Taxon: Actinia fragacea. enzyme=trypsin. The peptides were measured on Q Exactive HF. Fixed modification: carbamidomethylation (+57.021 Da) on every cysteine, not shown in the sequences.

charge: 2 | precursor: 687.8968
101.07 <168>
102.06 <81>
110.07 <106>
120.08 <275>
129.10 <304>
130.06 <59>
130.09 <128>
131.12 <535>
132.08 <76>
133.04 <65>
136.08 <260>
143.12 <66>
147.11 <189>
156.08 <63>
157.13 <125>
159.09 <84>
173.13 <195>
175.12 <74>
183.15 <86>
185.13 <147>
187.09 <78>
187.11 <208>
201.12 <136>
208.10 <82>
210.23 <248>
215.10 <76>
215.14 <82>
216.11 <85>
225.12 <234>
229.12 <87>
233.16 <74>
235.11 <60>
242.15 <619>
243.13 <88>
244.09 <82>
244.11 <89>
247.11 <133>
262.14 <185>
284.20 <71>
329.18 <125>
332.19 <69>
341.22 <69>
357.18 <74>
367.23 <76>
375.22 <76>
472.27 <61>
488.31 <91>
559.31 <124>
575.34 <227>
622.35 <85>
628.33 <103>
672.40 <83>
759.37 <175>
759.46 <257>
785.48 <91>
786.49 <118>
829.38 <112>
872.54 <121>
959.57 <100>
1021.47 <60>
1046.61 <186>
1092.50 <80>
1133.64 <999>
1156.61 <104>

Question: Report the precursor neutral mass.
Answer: 1373.779 Da = 2 × (m/z − 1.00728).

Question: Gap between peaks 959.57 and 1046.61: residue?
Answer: The step is 87.04; serine (S) has residue mass 87.03 and matches it.

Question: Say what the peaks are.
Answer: 1133.64: y11, 242.15: b2, 129.10: y1-H2O, 759.46: y7, 225.12: b2-NH3, 575.34: y5, 147.11: y1, 1046.61: y10, 262.14: y2, 101.07: imm. Q, 130.09: y1-NH3, 329.18: b3, 872.54: y8, 959.57: y9, 488.31: y4, 622.35: y12-H2O^2, 375.22: y3

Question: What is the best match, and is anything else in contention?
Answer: LQSSSLALSLIDK, probability 99%

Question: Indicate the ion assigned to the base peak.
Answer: The peak at m/z 1133.64 is the ion y11, which here means the last 11 residues (SSSLALSLIDK), charge 1+.

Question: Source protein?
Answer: Hemicentin-2-like (LOC116292694, A0A6P8HTE5, Actinia tenebrosa), residues 486 to 498; number of other genes with the same peptide: 1.